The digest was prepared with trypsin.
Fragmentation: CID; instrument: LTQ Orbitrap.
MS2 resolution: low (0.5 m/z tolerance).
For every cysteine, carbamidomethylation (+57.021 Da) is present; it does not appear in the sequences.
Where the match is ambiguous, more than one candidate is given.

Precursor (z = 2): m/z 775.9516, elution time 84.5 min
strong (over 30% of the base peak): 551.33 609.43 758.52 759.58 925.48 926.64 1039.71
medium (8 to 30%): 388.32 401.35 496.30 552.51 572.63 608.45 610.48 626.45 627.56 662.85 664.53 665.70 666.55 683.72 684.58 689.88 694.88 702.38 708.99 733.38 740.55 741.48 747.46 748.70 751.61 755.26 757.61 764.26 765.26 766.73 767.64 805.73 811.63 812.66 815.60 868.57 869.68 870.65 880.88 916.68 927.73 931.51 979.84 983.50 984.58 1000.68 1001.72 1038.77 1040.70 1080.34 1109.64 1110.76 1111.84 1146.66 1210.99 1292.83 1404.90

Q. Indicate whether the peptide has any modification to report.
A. None to report.

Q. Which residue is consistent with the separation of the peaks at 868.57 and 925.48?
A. The gap amounts to 56.91; the matching residue is glycine (G) at residue mass 57.02.

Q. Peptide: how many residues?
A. The peptide is 14 residues long.

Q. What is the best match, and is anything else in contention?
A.
  LNLTALGGFLYQLK	99%

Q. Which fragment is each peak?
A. 388.32: y3, 551.33: y4, 664.53: y5, 811.63: y6, 868.57: y7, 925.48: y8, 1038.77: y9, 1109.64: y10, 626.45: b6, 740.55: b8, 1000.68: b10, 1404.90: b13, 496.30: b5-NH3, 608.45: b6-H2O, 609.43: b6-NH3, 869.68: b9-H2O, 1146.66: b11-NH3, 552.51: y4 M+1, 610.48: b6-NH3 M+1, 870.65: b9-H2O M+1

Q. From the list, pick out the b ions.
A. b6, b8, b10 and b13.

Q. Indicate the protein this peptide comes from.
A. Brefeldin A-inhibited guanine nucleotide-exchange protein 3 (Arfgef3, Q3UGY8), residues 1127 to 1140.